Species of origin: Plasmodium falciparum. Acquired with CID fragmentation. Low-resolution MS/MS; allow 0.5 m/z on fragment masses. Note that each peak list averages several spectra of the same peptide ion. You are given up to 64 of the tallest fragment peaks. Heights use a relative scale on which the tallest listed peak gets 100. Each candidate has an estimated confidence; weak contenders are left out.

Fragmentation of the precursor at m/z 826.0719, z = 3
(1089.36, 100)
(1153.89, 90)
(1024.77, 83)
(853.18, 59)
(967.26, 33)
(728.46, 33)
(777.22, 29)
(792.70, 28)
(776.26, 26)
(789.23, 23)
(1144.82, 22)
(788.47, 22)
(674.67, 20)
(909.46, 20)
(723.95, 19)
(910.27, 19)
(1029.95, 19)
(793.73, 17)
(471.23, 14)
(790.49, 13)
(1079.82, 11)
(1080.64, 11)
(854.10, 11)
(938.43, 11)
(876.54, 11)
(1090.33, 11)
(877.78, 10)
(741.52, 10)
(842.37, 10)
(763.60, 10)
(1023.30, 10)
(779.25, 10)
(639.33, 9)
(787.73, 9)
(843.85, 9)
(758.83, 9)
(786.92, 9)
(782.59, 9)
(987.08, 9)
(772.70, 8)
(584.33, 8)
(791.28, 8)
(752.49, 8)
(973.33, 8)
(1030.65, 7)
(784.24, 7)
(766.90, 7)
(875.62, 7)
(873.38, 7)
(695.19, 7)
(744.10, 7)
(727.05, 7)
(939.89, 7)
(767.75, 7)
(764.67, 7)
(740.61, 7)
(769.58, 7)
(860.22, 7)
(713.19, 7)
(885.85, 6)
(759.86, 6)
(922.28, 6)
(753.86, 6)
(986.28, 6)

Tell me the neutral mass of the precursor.
(m/z − 1.00728) × 3 = 2475.194 Da.

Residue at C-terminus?
Lysine (K)

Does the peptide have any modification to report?
None.

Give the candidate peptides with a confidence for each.
#1 GLEEDDLEEVDDLKGSILDMLK, probability 99%

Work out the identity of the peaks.
ion	m/z
y(12)²⁺	674.67
y(13)²⁺	723.95
y(14)²⁺	788.47
y(15)²⁺	853.18
y(8)	876.54
y(16)²⁺	909.46
y(17)²⁺	967.26
y(18)²⁺	1024.77
y(19)²⁺	1089.36
y(20)²⁺	1153.89

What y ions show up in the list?
y8, y12, y13, y14, y15, y16, y17, y18, y19 and y20.